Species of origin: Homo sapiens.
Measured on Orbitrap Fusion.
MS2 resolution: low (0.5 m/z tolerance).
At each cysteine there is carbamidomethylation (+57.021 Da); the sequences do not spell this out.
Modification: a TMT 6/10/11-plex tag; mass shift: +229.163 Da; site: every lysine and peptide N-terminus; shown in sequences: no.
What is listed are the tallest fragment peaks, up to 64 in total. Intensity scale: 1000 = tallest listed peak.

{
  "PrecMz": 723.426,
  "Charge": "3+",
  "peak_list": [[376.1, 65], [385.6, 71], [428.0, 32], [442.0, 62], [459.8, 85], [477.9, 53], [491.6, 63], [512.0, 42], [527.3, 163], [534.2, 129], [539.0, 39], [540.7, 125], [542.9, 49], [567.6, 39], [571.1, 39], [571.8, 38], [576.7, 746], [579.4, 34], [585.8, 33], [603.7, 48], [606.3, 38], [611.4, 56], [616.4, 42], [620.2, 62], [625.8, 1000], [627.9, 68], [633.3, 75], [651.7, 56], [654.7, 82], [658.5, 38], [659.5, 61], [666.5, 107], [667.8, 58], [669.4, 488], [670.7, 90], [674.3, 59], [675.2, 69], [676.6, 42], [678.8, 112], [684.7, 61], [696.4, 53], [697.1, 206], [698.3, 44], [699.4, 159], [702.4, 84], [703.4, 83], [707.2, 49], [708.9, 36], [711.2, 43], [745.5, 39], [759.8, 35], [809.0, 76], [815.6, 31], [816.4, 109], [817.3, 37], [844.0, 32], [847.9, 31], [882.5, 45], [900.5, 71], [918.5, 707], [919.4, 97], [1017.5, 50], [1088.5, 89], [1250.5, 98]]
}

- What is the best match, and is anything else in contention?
  KNS(ph)LVAVPSTVSAK (confidence 99%)

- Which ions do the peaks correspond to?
  m/z 376.1: y1+
m/z 385.6: b3-H3PO4++
m/z 459.8: y7++
m/z 527.3: b6-H3PO4++
m/z 534.2: y3+
m/z 540.7: b5++
m/z 576.7: b7-H3PO4++ or b6++
m/z 625.8: b7++
m/z 633.3: y4+
m/z 669.4: b9-H3PO4++
m/z 674.3: b8++
m/z 847.9: b13-H3PO4++
m/z 918.5: y7+
m/z 919.4: y7+ iso1
m/z 1017.5: y8+
m/z 1088.5: y9+
m/z 1250.5: b7+

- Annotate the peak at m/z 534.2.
  m/z: 534.2 | Ion: y3+ | Description: the last 3 residues (SAK), charge 1+

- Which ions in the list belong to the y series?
  y1, y3, y4, y7, y8 and y9.

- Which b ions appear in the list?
  b5, b7 and b8.